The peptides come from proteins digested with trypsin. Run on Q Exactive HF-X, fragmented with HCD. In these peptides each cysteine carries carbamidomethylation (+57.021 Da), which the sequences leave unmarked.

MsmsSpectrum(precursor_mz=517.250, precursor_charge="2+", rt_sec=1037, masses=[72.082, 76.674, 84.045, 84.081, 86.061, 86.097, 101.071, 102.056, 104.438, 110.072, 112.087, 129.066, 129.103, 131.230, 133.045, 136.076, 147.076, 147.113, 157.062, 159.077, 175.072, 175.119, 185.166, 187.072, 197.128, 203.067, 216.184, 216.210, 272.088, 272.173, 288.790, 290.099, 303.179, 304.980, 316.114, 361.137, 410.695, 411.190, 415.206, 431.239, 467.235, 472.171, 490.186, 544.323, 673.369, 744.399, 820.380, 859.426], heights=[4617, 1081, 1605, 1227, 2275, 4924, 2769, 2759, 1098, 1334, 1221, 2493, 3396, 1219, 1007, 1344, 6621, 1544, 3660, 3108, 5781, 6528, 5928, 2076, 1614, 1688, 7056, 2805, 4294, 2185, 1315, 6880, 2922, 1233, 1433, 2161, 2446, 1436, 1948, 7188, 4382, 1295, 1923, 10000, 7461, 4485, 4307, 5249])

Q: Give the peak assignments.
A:
84.05,Imm-E-H2O
86.10,Imm-L/I
101.07,Imm-Q
102.06,Imm-E
112.09,Imm-R-NH3
147.08,a2
157.06,b2-H2O
159.08,internal DA-CO
175.07,b2
175.12,y1
187.07,internal DA
203.07,internal SD
272.09,b3-H2O
290.10,b3
303.18,y2
316.11,internal DAE
361.14,b4
431.24,y3
472.17,b5-H2O
490.19,b5
544.32,y4
673.37,y5
744.40,y6
859.43,y7

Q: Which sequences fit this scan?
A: SSDAEIQQR
Certainty: confident, 99%

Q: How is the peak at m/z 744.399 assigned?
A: m/z 744.399 is due to y6, that is, the last 6 residues (AEIQQR), charge 1+.